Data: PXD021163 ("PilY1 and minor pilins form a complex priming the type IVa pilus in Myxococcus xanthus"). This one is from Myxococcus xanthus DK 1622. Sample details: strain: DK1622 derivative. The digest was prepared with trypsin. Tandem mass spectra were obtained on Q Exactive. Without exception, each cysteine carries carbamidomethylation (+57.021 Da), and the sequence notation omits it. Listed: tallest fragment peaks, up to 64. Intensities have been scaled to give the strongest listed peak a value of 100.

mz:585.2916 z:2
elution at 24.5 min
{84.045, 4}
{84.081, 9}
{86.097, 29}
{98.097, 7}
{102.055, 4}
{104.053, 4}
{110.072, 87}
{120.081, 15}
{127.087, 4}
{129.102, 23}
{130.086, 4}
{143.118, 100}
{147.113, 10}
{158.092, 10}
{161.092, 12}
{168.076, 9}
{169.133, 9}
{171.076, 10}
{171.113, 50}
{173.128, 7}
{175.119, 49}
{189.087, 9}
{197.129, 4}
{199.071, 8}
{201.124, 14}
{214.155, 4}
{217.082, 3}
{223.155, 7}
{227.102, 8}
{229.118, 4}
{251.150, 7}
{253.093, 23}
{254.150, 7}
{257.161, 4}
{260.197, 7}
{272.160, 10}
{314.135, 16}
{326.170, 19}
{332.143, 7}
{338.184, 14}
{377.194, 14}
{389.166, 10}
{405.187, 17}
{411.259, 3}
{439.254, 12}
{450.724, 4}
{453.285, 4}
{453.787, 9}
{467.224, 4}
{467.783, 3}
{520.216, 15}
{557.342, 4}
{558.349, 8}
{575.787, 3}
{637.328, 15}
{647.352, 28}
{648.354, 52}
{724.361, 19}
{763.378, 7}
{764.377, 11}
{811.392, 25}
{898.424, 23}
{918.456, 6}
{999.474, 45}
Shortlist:
#1 AVTSSSGLEYR [99%]
Mods: none | Chemical formula: C49H80N14O19 | Calculated mass: 1168.5724 Da | Matched intensity: 48% | From protein: Alanine racemase domain protein (MXAN_3124, Q1D7P6) | Species: Myxococcus xanthus | Stretches of unproven order: A1-V2, G7-L8
Ion assignments: 84.045 = immonium E-H2O, 86.097 = immonium L/I, 102.055 = immonium E, 143.118 = a2, 158.092 = y1-NH3, 161.092 = TS-CO internal, 171.076 = TS-H2O internal, 171.113 = b2, 173.128 = VT-CO internal, 175.119 = y1, 189.087 = TS internal, 201.124 = VT internal, 254.150 = b3-H2O, 272.160 = b3, 338.184 = y2, 467.224 = y3, 637.328 = y5, 724.361 = y6, 811.392 = y7, 898.424 = y8, 999.474 = y9